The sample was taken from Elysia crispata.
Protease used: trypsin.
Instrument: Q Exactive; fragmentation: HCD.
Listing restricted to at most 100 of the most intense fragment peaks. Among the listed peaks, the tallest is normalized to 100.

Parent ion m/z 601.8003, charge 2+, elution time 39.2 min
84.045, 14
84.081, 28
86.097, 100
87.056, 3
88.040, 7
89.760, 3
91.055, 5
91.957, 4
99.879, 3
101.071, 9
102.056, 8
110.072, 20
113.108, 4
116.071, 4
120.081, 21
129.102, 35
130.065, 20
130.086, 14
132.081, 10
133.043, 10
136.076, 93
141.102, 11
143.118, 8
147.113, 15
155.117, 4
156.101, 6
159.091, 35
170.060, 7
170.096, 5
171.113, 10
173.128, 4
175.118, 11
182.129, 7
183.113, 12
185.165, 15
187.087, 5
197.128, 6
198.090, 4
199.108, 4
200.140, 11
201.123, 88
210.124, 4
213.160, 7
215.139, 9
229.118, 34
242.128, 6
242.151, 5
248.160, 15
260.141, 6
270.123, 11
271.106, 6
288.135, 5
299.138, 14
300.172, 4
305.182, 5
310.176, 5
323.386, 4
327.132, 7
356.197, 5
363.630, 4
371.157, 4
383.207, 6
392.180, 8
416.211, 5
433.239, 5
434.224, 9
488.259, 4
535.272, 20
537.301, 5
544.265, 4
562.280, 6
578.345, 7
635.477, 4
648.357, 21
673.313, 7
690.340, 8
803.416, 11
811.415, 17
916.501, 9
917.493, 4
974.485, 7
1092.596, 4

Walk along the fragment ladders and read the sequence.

Precursor (2+) at m/z 601.8003: neutral mass 1201.586 Da.

y series, C-terminal end first, starting from the mass of water plus a proton (19.018):
y1 147.113: +128.095 = K
y2 248.160: +101.047 = T
y ion 434.224: +186.064 = a gap, perhaps W, or A + D, or E + G
y ion 535.272: +101.048 = T
y ion 648.357: +113.085 = L/I
y ion 811.415: +163.058 = Y
y ion 974.485: +163.070 = Y
How far from the last y ion to MH+? 228.11 = a gap, perhaps D + L/I, or E + V, or M + P

Reading from the N-terminal end, the b series starts at a proton (1.007):
b2 229.118: +228.111 = a gap, perhaps D + L/I, or E + V, or M + P
b3 392.180: +163.062 = Y

Combined: <gap 228.111>YYLT<gap 186.064>TK. These steps give only the mass of each gap. L stands for leucine or isoleucine, which have the same mass.

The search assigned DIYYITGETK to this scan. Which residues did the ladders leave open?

DI weighs 228.111, for the gap of 228.111.
GE weighs 186.064, for the gap of 186.064.
Whole peptide: calculated 1201.587 Da, measured 1201.586.

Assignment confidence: almost certain, 99%
Labelled peaks:
84.045 → immonium E-H2O
84.081 → immonium K-NH3
86.097 → immonium L/I
88.040 → a1
102.056 → immonium E
129.102 → y1-H2O
130.086 → y1-NH3
136.076 → immonium Y
147.113 → y1
197.128 → int(IT-H2O)
201.123 → a2
215.139 → int(IT)
229.118 → b2
248.160 → y2
299.138 → int(YY-CO)
327.132 → int(YY)
392.180 → b3
416.211 → y4-H2O
434.224 → y4
535.272 → y5
648.357 → y6
811.415 → y7
974.485 → y8